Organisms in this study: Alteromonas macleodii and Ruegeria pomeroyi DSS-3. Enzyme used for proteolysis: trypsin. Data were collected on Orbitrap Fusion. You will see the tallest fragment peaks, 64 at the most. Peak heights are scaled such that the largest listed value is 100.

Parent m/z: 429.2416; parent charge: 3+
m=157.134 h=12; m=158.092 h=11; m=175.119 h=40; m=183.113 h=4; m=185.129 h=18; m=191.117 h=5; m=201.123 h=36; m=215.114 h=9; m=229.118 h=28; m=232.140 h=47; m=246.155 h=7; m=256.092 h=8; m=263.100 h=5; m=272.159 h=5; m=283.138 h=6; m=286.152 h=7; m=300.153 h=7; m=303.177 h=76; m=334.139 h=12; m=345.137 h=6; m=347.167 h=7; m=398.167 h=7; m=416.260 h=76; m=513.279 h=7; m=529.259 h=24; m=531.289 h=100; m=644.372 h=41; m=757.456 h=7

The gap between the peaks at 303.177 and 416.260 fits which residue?
The match is leucine or isoleucine (L/I): gap 113.083, residue mass 113.084.

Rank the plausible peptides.
AALDSALLDLAGR
P(correct): 0.99

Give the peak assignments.
y1: 175.119
y2: 232.140
y3: 303.177
y4: 416.260
y5: 531.289
y6: 644.372
y7: 757.456
b6: 529.259
y1-17: 158.092
y2-17: 215.114
y3-17: 286.152
y5-18: 513.279
internal AL-28: 157.134
internal AL: 185.129
internal LD-28: 201.123
internal LD: 229.118
internal SAL: 272.159
internal ALD: 300.153

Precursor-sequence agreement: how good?
By calculation the m/z is 429.2419, which means an error of -0.6 ppm.

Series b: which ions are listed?
b6.

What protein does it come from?
Muconate cycloisomerase I (catB, Q5LM96, Ruegeria pomeroyi), residues 107 to 119.